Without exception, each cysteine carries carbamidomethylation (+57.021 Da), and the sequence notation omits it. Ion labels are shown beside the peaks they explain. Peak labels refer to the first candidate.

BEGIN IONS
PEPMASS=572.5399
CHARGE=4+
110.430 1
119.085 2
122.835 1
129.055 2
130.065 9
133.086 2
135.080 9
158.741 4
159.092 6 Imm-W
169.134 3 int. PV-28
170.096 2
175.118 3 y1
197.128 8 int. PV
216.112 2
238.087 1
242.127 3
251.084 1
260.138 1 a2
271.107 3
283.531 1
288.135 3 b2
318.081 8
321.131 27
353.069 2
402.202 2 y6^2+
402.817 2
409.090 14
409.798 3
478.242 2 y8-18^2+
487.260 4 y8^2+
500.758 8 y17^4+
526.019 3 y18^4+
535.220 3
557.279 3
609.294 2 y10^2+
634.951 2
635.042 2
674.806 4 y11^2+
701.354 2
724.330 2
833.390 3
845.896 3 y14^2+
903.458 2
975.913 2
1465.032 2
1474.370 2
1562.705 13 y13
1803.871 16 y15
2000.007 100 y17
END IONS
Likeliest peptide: WTPVIKDVMEDAVEDRLDR (confident)
Precursor mass error: -0.4 ppm; Share of listed intensity explained: 60%; Bond coverage: 10 of 18; From protein: Syntaxin-binding protein 2 (STXBP2, Q15833)

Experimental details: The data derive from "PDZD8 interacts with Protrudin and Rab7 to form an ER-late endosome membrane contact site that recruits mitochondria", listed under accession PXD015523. Derived from Homo sapiens. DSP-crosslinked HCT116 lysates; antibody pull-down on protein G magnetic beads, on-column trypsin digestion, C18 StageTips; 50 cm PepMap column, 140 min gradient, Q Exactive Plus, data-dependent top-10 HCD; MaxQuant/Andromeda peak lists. Digested with trypsin. The peptides were measured on Q Exactive Plus. The software merged each recognised isotope cluster into one peak at charge 1.